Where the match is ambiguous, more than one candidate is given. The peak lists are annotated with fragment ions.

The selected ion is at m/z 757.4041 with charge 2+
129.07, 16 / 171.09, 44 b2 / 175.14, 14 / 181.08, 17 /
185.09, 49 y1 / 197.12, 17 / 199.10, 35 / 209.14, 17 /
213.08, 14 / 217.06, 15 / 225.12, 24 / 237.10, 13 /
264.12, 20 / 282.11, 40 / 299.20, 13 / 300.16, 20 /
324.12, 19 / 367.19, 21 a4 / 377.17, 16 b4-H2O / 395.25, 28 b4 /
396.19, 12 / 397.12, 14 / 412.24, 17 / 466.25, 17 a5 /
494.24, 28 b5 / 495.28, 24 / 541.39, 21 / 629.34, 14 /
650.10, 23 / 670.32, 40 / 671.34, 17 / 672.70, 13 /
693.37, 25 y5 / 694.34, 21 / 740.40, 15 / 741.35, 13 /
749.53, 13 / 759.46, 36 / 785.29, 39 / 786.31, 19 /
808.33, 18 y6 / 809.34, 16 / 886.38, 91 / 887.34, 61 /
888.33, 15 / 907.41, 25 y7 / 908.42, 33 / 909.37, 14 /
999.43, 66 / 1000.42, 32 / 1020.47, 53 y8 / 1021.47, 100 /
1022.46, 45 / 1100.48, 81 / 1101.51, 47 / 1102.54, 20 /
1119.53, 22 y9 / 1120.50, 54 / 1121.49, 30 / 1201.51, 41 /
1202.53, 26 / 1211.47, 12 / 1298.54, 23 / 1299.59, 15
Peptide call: GISHVIVDEIHER(+10), 0.99
PTMs: a heavy SILAC label on R13
Monoisotopic mass: 1512.7924 Da
Backbone bonds with an ion: 7 of 12
From protein: ATP-dependent RNA helicase A (DHX9, Q08211)
Location: 504-516
Precursor neutral mass: 1512.794 Da

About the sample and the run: Organism of origin: Homo sapiens. Instrument used: Orbitrap Fusion. Fragments were measured at unit resolution, so match them within 0.5 m/z.